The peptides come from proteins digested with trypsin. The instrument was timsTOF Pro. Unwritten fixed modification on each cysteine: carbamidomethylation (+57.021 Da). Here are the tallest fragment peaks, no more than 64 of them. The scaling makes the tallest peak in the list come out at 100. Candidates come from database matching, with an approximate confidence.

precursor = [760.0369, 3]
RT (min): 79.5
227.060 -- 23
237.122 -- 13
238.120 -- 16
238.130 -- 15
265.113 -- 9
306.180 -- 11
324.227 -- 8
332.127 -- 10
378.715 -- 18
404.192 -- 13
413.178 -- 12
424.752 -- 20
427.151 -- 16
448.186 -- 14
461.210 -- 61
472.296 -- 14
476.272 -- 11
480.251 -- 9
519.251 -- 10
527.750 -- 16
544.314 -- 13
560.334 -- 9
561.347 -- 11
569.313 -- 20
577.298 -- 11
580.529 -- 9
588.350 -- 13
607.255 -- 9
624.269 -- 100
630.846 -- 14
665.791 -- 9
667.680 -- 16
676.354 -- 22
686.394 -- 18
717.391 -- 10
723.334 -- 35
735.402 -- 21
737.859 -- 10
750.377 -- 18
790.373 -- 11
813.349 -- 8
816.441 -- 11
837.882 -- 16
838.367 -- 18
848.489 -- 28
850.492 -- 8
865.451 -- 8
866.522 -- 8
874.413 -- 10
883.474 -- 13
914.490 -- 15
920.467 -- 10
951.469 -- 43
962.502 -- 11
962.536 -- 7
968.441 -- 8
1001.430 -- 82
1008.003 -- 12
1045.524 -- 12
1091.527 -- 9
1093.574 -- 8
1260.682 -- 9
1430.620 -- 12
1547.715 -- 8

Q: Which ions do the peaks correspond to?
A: 237.122 [a2], 324.227 [int LPI], 404.192 [y3], 461.210 [y4], 588.350 [b5], 607.255 [y5-NH3], 624.269 [y5], 717.391 [b6-H2O], 723.334 [y6], 735.402 [b6], 838.367 [y7], 848.489 [b7], 962.536 [b8], 1001.430 [y8], 1430.620 [y12]

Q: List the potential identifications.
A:
* TYLPIFINESVYDVYGDNR [99%]

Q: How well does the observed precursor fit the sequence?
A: Computed m/z 760.0391, giving -2.8 ppm error.

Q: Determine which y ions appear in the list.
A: y3, y4, y5, y6, y7, y8 and y12.